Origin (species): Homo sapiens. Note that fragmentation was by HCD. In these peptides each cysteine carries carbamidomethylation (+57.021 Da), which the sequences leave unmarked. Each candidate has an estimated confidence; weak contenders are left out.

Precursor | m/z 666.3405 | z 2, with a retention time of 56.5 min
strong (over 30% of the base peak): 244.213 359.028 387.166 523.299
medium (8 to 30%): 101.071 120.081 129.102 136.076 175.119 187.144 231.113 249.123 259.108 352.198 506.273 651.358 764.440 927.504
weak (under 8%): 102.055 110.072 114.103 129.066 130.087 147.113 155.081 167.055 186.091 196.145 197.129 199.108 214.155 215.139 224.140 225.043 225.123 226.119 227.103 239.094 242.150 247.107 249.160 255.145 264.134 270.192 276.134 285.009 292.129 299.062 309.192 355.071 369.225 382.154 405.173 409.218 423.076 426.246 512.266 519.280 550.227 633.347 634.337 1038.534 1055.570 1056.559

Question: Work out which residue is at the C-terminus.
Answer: Arginine [R].

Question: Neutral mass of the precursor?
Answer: 1330.666 Da, which is the difference m/z − 1.00728 multiplied by 2.

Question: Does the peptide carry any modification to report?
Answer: No modification to report.

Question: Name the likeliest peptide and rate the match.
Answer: EFQYLQPGPPR
Estimated confidence: 0.99
Runners-up: none

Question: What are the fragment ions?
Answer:
* 101.071 = immonium Q
* 102.055 = a1
* 120.081 = immonium F
* 136.076 = immonium Y
* 155.081 = int PG
* 175.119 = y1
* 214.155 = int LQ-28
* 226.119 = int QP
* 242.150 = int LQ
* 249.123 = a2
* 255.145 = y2-17
* 259.108 = b2-18
* 264.134 = int QY-28
* 276.134 = int FQ
* 292.129 = int QY
* 352.198 = y3-17
* 369.225 = y3
* 387.166 = b3-18
* 405.173 = b3
* 409.218 = y4-17
* 426.246 = y4
* 506.273 = y5-17
* 523.299 = y5
* 550.227 = b4-18
* 634.337 = y6-17
* 651.358 = y6
* 764.440 = y7
* 927.504 = y8
* 1038.534 = y9-17
* 1055.570 = y9